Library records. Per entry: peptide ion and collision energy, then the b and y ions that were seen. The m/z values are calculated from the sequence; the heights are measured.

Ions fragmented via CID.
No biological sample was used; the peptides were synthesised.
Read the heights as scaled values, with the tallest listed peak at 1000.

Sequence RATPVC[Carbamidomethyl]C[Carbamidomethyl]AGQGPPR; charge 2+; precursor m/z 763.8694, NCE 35
228.1455=45 = b2
272.1717=28 = y2
329.1932=112 = b3
369.2245=252 = y3
423.1915=36 = b7++
426.2459=165 = y4
487.2208=50 = b9++
501.7159=22 = y9++
525.3143=199 = b5
551.2501=46 = y10++
554.3045=57 = y5
579.7608=196 = b11++
611.3260=260 = y6
628.2872=55 = b12++
650.3003=19 = y12++
676.8135=284 = b13++
682.3631=327 = y7
685.3450=292 = b6
685.8188=292 = y13++
842.3937=285 = y8
845.3757=131 = b7
916.4128=250 = b8
973.4342=224 = b9
1002.4244=249 = y9
1101.4928=815 = y10
1158.5143=1000 = b11
1198.5455=637 = y11
1255.5670=110 = b12
1299.5933=287 = y12
1352.6198=149 = b13
1370.6304=605 = y13

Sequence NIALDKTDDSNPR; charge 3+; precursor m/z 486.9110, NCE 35
175.1190=8 = y1
193.6110=1 = y3++
228.1343=1000 = b2
237.1270=8 = y4++
272.1717=52 = y2
294.6404=13 = y5++
299.1714=299 = b3
328.1923=6 = b6++
352.1539=14 = y6++
378.7162=25 = b7++
386.2146=43 = y3
402.6778=32 = y7++
412.2554=92 = b4
436.2296=50 = b8++
466.7253=62 = y8++
473.2467=94 = y4
493.7431=6 = b9++
524.2387=472 = y9++
527.2824=17 = b5
537.2591=17 = b10++
580.7808=968 = y10++
588.2736=71 = y5
594.2806=27 = b11++
616.2993=81 = y11++
642.8069=3 = b12++
655.3774=17 = b6
672.8413=50 = y12++
703.3005=40 = y6
756.4250=10 = b7
804.3483=29 = y7
871.4520=7 = b8
932.4432=2 = y8
986.4789=3 = b9
1047.4701=1 = y9
1073.5110=1 = b10
1187.5538=1 = b11

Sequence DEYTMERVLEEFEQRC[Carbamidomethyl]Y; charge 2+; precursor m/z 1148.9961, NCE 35
342.1118=6 = y2
408.1401=3 = b3
498.2129=20 = y3
509.1878=6 = b4
512.7239=1 = b8++
569.2659=1 = b9++
580.7375=3 = y8++
626.2715=193 = y4
637.2795=2 = y9++
640.2283=3 = b5
698.3085=1 = b11++
755.3141=22 = y5
764.8643=166 = y11++
769.2709=5 = b6
771.8427=1 = b12++
829.3856=13 = y12++
836.3640=3 = b13++
894.9058=17 = y13++
900.3932=5 = b14++
902.3825=153 = y6
925.3720=43 = b7
945.4297=65 = y14++
978.4438=60 = b15++
1024.4404=21 = b8
1026.9613=430 = y15++
1031.4250=179 = y7
1058.4591=85 = b16++
1091.4827=1000 = y16++
1137.5245=23 = b9
1160.4677=45 = y8
1266.5671=157 = b10
1273.5518=86 = y9
1372.6201=74 = y10
1395.6096=117 = b11
1528.7213=9 = y11
1542.6781=33 = b12
1657.7639=2 = y12
1671.7207=160 = b13
1788.8043=1 = y13
1799.7793=19 = b14
1889.8521=1 = y14
1955.8804=1 = b15

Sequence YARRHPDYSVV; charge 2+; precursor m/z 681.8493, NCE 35
217.1547=5 = y2
235.1077=10 = b2
304.1867=1 = y3
342.6881=16 = b5++
391.2088=32 = b3
391.2144=32 = b6++
448.7279=1000 = b7++
467.2500=7 = y4
530.2596=39 = b8++
547.3099=61 = b4
564.7991=36 = y9++
573.7756=40 = b9++
600.3176=11 = y10++
623.3098=85 = b10++
684.3688=1 = b5
781.4216=3 = b6
816.3887=35 = y7
896.4485=10 = b7
972.4897=20 = y8
1128.5908=1 = y9
1146.5439=1 = b9
1245.6123=1 = b10

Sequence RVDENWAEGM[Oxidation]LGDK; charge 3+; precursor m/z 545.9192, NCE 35
160.0842=2 = y3++
186.1055=1 = b3++
256.1768=11 = b2
262.1397=63 = y2
290.1440=3 = y5++
307.6483=17 = b5++
319.1612=138 = y3
371.2037=24 = b3
383.1760=167 = y7++
400.6879=355 = b6++
418.6945=348 = y8++
432.2453=69 = y4
436.2065=846 = b7++
500.7278=351 = b8++
511.7342=104 = y9++
529.2385=61 = b9++
568.7557=5 = y10++
579.2807=38 = y5
602.7562=102 = b10++
614.2892=255 = b5
636.3021=639 = y6
659.2982=119 = b11++
687.8090=207 = b12++
690.7905=2 = y12++
740.3246=2 = y13++
745.3224=133 = b13++
765.3447=1000 = y7
800.3686=415 = b6
836.3818=361 = y8
871.4057=166 = b7
1000.4483=15 = b8
1022.4612=10 = y9
1057.4697=1 = b9
1136.5040=1 = y10
1204.5051=4 = b10
1374.6107=1 = b12